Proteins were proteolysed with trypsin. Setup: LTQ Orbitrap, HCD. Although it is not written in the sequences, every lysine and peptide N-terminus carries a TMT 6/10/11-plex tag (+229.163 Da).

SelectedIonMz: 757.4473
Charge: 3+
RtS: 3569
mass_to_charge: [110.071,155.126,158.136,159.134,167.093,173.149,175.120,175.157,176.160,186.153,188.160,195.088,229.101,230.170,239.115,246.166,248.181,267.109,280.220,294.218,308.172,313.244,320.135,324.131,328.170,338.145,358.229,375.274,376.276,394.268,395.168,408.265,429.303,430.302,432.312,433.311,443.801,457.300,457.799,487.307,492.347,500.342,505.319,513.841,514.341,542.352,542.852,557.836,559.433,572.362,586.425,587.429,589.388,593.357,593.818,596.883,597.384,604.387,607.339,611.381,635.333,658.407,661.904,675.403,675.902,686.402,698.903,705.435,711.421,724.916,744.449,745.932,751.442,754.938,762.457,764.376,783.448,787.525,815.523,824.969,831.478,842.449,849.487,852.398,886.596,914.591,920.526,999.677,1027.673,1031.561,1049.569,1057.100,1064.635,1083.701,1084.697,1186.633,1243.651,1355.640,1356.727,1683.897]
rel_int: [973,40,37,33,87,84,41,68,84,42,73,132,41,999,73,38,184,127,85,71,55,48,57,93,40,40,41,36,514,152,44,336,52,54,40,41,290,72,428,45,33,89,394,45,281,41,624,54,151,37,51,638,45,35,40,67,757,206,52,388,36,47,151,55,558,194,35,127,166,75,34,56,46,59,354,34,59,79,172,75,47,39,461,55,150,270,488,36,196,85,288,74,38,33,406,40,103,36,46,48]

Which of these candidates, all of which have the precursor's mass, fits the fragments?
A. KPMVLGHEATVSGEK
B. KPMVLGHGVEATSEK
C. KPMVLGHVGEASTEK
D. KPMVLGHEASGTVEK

(D)

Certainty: secure, 99%
Peak annotations:
immonium H 110.071
GH-CO internal 167.093
GH internal 195.088
PM internal 229.101
whole tag 230.170
HE-CO internal 239.115
HE internal 267.109
b1++ 294.218
LGH internal 308.172
HEA-H2O internal 320.135
GHE internal 324.131
PMV internal 328.170
HEA internal 338.145
y1 376.276
GHEA internal 395.168
b3++ 408.265
b4++ 457.799
y2-H2O 487.307
y2 505.319
b5++ 514.341
b6++ 542.852
a1 559.433
b1 587.429
y9++ 593.818
y3 604.387
b7++ 611.381
PMVLGH internal 635.333
b8++ 675.902
y4 705.435
b9++ 711.421
y5-H2O 744.449
b10-H2O++ 745.932
precursor-H2O+++ 751.442
b10++ 754.938
y5 762.457
b11++ 783.448
a3 787.525
b3 815.523
b12-H2O++ 824.969
y6-H2O 831.478
y14++ 842.449
y6 849.487
a4 886.596
b4 914.591
y7 920.526
a5 999.677
b5 1027.673
y8-H2O 1031.561
y8 1049.569
b6 1084.697
y9 1186.633
y10 1243.651
y11 1356.727
y14 1683.897